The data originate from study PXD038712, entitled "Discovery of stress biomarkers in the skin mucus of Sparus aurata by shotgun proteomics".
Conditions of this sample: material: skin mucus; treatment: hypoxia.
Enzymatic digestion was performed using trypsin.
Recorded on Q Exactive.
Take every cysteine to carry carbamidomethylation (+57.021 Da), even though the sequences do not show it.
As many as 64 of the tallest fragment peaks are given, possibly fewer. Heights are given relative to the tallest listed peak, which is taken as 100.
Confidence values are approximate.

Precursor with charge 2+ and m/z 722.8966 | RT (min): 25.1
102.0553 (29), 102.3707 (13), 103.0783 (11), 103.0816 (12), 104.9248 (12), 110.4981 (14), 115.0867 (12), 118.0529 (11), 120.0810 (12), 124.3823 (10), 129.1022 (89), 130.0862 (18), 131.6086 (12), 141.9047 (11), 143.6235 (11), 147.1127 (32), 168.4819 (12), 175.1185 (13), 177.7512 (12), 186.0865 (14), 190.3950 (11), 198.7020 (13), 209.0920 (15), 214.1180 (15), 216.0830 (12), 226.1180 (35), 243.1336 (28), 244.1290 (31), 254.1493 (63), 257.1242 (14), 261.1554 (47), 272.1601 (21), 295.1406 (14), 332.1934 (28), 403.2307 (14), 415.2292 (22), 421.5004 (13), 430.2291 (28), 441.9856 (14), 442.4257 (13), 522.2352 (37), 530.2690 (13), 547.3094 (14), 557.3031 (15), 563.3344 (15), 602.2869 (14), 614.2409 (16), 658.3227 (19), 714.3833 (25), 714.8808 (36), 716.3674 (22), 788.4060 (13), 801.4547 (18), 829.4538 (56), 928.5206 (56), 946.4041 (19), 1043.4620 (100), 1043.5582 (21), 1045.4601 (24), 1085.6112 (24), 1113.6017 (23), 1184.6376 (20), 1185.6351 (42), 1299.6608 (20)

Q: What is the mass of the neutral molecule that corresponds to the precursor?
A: 1443.779 Da, from (m/z − 1.00728) × 2.

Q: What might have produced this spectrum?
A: {"SRANTVSLVNAANK": "99%"}

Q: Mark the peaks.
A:
y1-H2O	129.1022
b8	829.4538
b9	928.5206
y2	261.1554
precursor-NH3 2+ isotope	714.8808
y1	147.1127
y2-NH3	244.1290
y3	332.1934
precursor-NH3 2+	714.3833
a11	1085.6112
b11	1113.6017
b8 2+	415.2292
b7	716.3674
b12	1184.6376
y1-NH3	130.0862
a8	801.4547
b11 2+	557.3031
y4	403.2307
int. NAA	257.1242
b5	530.2690

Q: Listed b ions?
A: b5, b7, b8, b9, b11 and b12.

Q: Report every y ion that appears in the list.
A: y1, y2, y3 and y4.

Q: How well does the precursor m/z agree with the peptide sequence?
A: The m/z calculates to 722.8970, so the error is -0.5 ppm.